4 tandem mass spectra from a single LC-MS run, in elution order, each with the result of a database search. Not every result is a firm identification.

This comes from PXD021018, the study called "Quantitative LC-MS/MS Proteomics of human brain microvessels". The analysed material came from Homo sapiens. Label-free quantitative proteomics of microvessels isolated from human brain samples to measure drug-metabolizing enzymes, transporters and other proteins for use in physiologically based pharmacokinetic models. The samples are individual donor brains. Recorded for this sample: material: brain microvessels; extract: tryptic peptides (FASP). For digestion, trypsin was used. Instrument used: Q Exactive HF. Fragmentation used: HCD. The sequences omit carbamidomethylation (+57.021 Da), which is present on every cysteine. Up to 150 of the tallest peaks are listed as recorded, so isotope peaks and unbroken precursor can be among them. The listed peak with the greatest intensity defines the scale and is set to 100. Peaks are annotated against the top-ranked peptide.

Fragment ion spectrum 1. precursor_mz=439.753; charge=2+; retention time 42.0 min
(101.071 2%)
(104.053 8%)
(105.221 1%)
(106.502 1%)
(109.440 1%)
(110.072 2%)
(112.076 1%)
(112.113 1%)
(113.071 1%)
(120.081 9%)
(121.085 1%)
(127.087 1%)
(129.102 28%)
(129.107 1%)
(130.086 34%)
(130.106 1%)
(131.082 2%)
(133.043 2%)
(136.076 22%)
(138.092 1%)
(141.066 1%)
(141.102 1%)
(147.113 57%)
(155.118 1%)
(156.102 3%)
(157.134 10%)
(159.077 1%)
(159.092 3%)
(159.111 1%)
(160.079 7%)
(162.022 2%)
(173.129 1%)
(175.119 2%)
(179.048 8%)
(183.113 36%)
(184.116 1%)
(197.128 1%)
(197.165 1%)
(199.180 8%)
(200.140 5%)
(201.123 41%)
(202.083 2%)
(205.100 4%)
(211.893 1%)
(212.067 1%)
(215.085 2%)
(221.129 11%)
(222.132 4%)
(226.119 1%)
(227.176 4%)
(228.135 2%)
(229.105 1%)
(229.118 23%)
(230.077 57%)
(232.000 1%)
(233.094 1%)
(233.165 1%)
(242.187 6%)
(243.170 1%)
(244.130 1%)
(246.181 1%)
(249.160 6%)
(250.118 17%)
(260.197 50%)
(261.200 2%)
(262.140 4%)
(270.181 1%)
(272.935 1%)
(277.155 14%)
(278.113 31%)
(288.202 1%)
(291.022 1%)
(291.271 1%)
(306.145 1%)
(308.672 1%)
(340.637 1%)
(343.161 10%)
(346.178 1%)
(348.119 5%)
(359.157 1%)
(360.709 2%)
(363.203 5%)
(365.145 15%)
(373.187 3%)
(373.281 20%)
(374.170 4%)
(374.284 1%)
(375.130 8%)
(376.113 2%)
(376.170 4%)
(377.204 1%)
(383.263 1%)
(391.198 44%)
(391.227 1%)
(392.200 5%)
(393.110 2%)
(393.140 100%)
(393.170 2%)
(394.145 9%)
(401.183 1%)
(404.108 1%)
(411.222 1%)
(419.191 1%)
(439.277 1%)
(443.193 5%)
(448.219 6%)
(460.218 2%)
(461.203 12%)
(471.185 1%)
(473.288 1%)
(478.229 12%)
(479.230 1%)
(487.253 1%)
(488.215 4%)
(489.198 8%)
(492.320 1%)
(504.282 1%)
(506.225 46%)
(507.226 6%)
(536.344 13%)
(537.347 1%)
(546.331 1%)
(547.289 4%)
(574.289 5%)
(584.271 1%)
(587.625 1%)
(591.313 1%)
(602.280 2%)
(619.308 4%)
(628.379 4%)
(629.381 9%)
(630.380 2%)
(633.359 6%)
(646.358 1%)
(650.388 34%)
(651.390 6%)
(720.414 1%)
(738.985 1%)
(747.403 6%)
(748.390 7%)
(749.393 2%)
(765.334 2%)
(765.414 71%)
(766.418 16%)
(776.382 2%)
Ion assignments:
- 129.102: y1-H2O
- 130.086: y1-NH3
- 130.106: y1-H2O 13C
- 136.076: imm Y
- 147.113: y1
- 199.180: int LI-CO
- 201.123: a2
- 202.083: int DN-CO
- 227.176: int LI
- 229.118: b2
- 230.077: int DN
- 242.187: y2-H2O
- 243.170: y2-NH3
- 249.160: int YL-CO
- 250.118: int NY-CO
- 260.197: y2
- 261.200: y2 13C
- 277.155: int YL
- 278.113: int NY
- 343.161: b3
- 373.281: y3
- 374.284: y3 13C
- 391.198: int NYL
- 392.200: int NYL 13C
- 393.140: int DNY
- 394.145: int DNY 13C
- 478.229: a4
- 479.230: a4 13C
- 488.215: b4-H2O
- 489.198: b4-NH3
- 504.282: int NYLI
- 506.225: b4
- 507.226: b4 13C
- 536.344: y4
- 537.347: y4 13C
- 591.313: a5
- 602.280: b5-NH3
- 619.308: b5
- 633.359: y5-NH3
- 650.388: y5
- 651.390: y5 13C
- 747.403: y6-H2O
- 748.390: y6-NH3
- 749.393: y6-NH3 13C
- 765.414: y6
- 766.418: y6 13C
Best match: LDNYLIK - high

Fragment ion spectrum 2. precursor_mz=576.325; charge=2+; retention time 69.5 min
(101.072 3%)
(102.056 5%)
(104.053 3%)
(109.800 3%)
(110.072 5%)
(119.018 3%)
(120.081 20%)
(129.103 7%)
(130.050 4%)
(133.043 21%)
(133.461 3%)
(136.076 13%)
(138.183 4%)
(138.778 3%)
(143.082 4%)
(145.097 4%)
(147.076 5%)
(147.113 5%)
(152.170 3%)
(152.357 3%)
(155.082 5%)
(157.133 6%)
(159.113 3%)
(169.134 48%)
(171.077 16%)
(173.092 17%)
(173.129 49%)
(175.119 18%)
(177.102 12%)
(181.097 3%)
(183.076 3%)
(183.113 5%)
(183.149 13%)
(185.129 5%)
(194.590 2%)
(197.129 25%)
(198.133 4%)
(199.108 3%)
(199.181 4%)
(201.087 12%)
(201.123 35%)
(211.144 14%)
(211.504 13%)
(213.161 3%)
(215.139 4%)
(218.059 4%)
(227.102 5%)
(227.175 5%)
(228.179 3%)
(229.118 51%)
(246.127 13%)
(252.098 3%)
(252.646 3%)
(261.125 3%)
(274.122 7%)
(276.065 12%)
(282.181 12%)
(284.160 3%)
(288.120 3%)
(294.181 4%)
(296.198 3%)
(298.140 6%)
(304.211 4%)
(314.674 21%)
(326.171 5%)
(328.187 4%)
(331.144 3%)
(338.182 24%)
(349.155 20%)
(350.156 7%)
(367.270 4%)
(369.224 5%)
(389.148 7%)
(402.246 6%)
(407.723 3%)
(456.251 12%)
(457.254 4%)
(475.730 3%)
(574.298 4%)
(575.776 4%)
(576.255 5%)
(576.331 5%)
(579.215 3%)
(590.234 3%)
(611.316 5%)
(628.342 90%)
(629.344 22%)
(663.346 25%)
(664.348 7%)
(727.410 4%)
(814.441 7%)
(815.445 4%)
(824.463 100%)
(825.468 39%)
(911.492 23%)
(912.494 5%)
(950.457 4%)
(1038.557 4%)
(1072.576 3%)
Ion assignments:
- 101.072: imm Q
- 102.056: imm E
- 175.119: y1
- 201.123: a2
- 229.118: b2
- 294.181: int PVP
- 296.198: int VPV
- 314.674: y5++
- 326.171: int VPE
- 328.187: b3
- 402.246: y3
- 611.316: y5-NH3
- 628.342: y5
- 629.344: y5 13C
- 727.410: y6
- 824.463: y7
- 825.468: y7 13C
- 1038.557: y9
Best match: IDVPVPEVQR - high

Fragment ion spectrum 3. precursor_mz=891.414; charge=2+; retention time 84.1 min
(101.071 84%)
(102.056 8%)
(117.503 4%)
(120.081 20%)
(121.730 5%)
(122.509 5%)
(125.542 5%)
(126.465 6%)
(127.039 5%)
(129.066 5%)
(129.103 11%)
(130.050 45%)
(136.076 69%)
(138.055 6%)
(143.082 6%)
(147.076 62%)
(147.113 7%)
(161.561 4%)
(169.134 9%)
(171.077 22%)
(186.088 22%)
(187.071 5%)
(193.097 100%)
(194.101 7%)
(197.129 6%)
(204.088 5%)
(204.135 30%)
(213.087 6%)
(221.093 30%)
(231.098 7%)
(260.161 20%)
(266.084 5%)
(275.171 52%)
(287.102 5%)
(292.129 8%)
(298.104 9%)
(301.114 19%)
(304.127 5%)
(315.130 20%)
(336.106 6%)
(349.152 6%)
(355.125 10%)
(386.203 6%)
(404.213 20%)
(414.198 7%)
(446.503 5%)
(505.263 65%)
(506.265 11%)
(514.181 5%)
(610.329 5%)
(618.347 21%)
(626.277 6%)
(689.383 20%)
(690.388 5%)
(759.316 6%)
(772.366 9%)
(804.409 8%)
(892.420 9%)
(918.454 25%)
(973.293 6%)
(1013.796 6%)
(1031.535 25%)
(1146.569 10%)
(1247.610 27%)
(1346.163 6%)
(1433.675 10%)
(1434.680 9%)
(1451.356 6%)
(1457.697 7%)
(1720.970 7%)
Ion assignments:
- 101.071: imm Q
- 102.056: imm E
- 129.066: int AG
- 129.103: y1-H2O
- 136.076: imm Y
- 147.113: y1
- 186.088: int QG
- 187.071: int GE
- 193.097: a2
- 194.101: a2 13C
- 204.135: y2
- 213.087: int ET-H2O
- 221.093: b2
- 231.098: int ET
- 275.171: y3
- 292.129: int YQ
- 301.114: int NDA
- 315.130: int QGE
- 349.152: b3
- 386.203: y4-H2O
- 404.213: y4
- 414.198: int LNDA
- 505.263: y5
- 506.265: y5 13C
- 618.347: y6
- 689.383: y7
- 690.388: y7 13C
- 772.366: y15-H2O++
- 804.409: y8
- 918.454: y9
- 1031.535: y10
- 1146.569: y11
- 1247.610: y12
- 1433.675: y14
- 1434.680: y14 13C
Best match: GYQGETDLNDAITEAGK - high

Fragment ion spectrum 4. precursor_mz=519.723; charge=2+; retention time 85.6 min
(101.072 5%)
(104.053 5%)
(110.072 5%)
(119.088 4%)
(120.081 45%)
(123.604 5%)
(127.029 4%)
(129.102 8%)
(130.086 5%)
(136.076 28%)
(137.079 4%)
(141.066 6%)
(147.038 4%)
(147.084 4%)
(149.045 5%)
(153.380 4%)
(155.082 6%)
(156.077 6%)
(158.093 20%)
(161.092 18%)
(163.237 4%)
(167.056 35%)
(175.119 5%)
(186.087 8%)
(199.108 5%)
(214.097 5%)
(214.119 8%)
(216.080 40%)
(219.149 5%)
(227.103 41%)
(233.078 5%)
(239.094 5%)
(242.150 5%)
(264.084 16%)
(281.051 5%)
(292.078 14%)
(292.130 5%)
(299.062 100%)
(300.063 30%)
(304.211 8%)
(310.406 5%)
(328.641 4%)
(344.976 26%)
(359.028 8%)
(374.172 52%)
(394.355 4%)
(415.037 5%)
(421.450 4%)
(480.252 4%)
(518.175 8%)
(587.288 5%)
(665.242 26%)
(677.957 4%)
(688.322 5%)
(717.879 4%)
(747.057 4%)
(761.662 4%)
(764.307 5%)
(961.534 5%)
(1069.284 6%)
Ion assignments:
- 104.053: imm M
- 120.081: imm F
- 161.092: y2
- 264.084: a2
- 292.078: b2
- 665.242: b5
- 764.307: b6
Best match: CMPEFVNAA - low